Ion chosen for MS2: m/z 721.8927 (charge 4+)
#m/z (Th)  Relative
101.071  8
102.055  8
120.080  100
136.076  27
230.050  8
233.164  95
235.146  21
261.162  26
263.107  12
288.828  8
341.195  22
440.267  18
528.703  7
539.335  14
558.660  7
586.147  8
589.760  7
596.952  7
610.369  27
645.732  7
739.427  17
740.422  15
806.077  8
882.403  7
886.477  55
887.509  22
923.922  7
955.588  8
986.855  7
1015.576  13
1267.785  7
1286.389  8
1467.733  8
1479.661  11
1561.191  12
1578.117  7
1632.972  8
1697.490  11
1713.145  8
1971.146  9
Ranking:
- FLPERASAILNRM[Oxidation]QNIQFEAVVGHK - 0.90
Elemental formula: C128H206N38O36S
Precursor mass error: +8.3 ppm
Explained intensity: 57%
Cleavages seen: 7 of 24
Protein's organism: Homo sapiens
Peak identities: imm(F) 120.080 | a2+ 233.164 | y8+ 886.477 | y6+ 610.369 | b2+ 261.162 | y3+ 341.195 | y4+ 440.267 | y7+ 739.427 | y5+ 539.335 | imm(E) 102.055 | imm(Q) 101.071

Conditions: Sampled organism(s): Homo sapiens. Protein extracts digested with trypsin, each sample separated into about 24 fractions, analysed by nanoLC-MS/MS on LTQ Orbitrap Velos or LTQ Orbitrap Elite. Digest: trypsin. Fragmented by HCD.